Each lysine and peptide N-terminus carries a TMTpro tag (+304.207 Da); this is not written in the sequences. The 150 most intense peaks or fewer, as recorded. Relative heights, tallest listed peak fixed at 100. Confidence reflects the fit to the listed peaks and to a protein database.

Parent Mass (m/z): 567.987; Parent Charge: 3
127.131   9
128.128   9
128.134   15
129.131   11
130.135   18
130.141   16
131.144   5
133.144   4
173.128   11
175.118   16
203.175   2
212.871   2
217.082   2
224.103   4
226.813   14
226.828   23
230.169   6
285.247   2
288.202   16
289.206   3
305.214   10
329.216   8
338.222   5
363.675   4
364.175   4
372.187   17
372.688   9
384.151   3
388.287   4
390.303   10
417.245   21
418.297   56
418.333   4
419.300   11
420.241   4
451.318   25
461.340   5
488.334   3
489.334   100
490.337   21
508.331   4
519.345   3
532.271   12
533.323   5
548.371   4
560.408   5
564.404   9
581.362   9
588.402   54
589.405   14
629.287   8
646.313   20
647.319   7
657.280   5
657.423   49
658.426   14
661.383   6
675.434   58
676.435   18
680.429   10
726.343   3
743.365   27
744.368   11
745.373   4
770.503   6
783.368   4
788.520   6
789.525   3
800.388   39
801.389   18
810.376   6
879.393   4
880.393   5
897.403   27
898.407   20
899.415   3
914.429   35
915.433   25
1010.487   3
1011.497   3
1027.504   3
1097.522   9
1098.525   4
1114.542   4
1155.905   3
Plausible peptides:
- LAVSLNGPNDEIR [near certain]
Modifications: only the fixed ones; Backbone bonds with an ion: 12 of 12; Protein match: Dual-specificity RNA methyltransferase RlmN (rlmN, Q6MPV7); Residues: 235-247; Measured neutral mass: 1700.939 Da
Annotated peaks: 127.131 is reporter, 128.128 is reporter, 128.134 is reporter, 129.131 is reporter, 130.135 is reporter, 130.141 is reporter, 131.144 is reporter, 133.144 is reporter, 175.118 is y1+, 288.202 is y2+, 289.206 is y2+ isotope, 305.214 is intact tag, 363.675 is y6-NH3++, 364.175 is y6-NH3++ isotope, 372.187 is y6++, 372.688 is y6++ isotope, 384.151 is GPND internal, 390.303 is a1+, 417.245 is y3+, 418.297 is b1+, 419.300 is b1+ isotope, 461.340 is a2+, 489.334 is b2+, 490.337 is b2+ isotope, 532.271 is y4+, 560.408 is a3+, 588.402 is b3+, 589.405 is b3+ isotope, 629.287 is y5-NH3+, 646.313 is y5+, 647.319 is y5+ isotope, 657.423 is b4-H2O+, 658.426 is b4-H2O+ isotope, 675.434 is b4+, 676.435 is b4+ isotope, 726.343 is y6-NH3+, 743.365 is y6+, 744.368 is y6+ isotope, 745.373 is y6+ 2nd isotope, 770.503 is b5-H2O+, 783.368 is y7-NH3+, 788.520 is b5+, 789.525 is b5+ isotope, 800.388 is y7+, 801.389 is y7+ isotope, 897.403 is y8-NH3+, 898.407 is y8-NH3+ isotope, 899.415 is y8-NH3+ 2nd isotope, 914.429 is y8+, 915.433 is y8+ isotope, 1010.487 is y9-NH3+, 1097.522 is y10-NH3+, 1098.525 is y10-NH3+ isotope, 1114.542 is y10+

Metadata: The sample comes from Bdellovibrio bacteriovorus HD100. Sample conditions: strain: HD100 and K-12 MG1655; material: cell pellet; genotype: wild type; medium: Ca/HEPES buffer. Digestion: trypsin. Source instrument: Orbitrap Fusion Lumos.